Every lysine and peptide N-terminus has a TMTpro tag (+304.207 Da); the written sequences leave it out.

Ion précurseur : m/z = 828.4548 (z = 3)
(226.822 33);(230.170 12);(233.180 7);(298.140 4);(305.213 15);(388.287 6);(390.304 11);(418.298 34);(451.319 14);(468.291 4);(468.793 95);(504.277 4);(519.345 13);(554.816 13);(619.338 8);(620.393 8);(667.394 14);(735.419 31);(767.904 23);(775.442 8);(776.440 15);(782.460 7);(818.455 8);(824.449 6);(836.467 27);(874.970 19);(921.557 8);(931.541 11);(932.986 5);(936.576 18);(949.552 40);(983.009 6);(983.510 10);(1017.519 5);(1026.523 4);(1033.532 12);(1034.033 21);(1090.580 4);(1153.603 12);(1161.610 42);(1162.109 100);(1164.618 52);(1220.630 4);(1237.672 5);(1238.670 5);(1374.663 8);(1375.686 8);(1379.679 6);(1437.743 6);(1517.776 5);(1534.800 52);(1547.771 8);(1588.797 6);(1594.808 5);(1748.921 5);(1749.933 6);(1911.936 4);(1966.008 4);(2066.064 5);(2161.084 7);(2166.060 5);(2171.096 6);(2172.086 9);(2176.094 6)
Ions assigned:
| m/z | ion |
|---|---|
| 451.319 | y1 |
| 667.394 | y3 |
| 936.576 | y5 |
| 468.793 | y5^2 |
| 554.816 | y7^2 |
| 1237.672 | y8 |
| 619.338 | y8^2 |
| 1437.743 | y10 |
| 1534.800 | y11 |
| 767.904 | y11^2 |
| 824.449 | y12^2 |
| 1748.921 | y13 |
| 874.970 | y13^2 |
| 983.009 | y15^2 |
| 2066.064 | y16 |
| 1033.532 | y16^2 |
| 418.298 | b1 |
| 519.345 | b2 |
| 620.393 | b3 |
| 735.419 | b4 |
| 836.467 | b5 |
| 949.552 | b6 |
| 1547.771 | b12 |
| 1517.776 | y11-17 |
| 818.455 | b5-18 |
| 931.541 | b6-18 |
| 390.304 | a1 |
| 921.557 | a6 |
| 298.140 | int PAE |
| 305.213 | cleaved tag |
| 983.510 | y15^2 isotope |
| 1034.033 | y16^2 isotope |
| 1238.670 | y8 isotope |
| 1749.933 | y13 isotope |
Assignment: LTTDTLPAEEGDLRSEK
Confidence: confident, 99%
Mods: only the fixed ones | Elemental formula: C94[13C]14H181N23[15N]4O38 | Precursor error: +0.6 ppm | Matched intensity: 59% | Cleavages seen: 12 of 16 | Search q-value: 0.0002 | Source protein: Uncharacterized protein (Bd2391, Q6MKJ7)

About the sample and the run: Origin (species): Bdellovibrio bacteriovorus HD100. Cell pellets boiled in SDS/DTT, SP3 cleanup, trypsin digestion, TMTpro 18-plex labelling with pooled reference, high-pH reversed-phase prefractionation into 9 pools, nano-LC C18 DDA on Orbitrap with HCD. Sample conditions: strain: HD100 and K-12 MG1655; material: cell pellet; genotype: wild type; medium: Ca/HEPES buffer. Digestion enzyme: trypsin. The experiment used Orbitrap Fusion Lumos as its mass spectrometer.